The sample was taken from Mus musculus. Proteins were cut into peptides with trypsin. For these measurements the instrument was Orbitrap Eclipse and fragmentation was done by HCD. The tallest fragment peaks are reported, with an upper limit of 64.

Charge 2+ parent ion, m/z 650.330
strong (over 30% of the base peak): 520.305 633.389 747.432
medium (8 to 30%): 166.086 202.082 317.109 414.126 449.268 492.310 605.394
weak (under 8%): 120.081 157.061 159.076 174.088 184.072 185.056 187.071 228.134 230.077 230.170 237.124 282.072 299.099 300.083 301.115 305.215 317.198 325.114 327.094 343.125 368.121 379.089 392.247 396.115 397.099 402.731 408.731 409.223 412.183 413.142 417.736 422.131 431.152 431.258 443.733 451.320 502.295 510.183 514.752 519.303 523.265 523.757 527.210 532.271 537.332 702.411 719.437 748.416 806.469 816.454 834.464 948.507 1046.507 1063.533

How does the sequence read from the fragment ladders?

For the precursor at m/z 650.330 in charge state 2+, the neutral mass is 1298.645 Da.

b series, read from the N-terminus, starting from a proton (1.007):
b1 392.247: +391.240 = S with the terminal +304.21
b2 449.268: +57.021 = G
b3 520.305: +71.037 = A
b4 633.389: +113.084 = L/I
b5 747.432: +114.043 = N
b6 834.464: +87.032 = S
b7 948.507: +114.043 = N
b8 1063.533: +115.026 = D
What is left from the last b ion to MH+ less water: 218.11 = a gap that could be A + F

That gives [TMTpro]-SGALNSND[218.11 Da]; these steps do not settle the rest. I and L are not distinguished.

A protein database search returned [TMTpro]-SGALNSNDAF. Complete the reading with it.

The gap of 218.11 is AF, calculated 218.106.
Total: 1298.643 Da calculated, 1298.645 Da from the precursor.

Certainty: 0.99
What each peak is:
520.305,b3
633.389,b4
747.432,b5
492.310,a3
449.268,b2
605.394,a4
166.086,y1
317.109,int. SND
202.082,int. NS
120.081,imm F
834.464,b6
392.247,b1
1063.533,b8
230.077,int. ND
228.134,int. LN
299.099,int. SND-H2O
431.152,int. NSND
719.437,a5
816.454,b6-H2O
237.124,y2
1046.507,b8-NH3
159.076,int. DA-CO
184.072,int. NS-H2O
948.507,b7
806.469,a6
305.215,intact tag
301.115,int. NDA
174.088,int. NS-CO
187.071,int. DA
502.295,b3-H2O
431.258,b2-H2O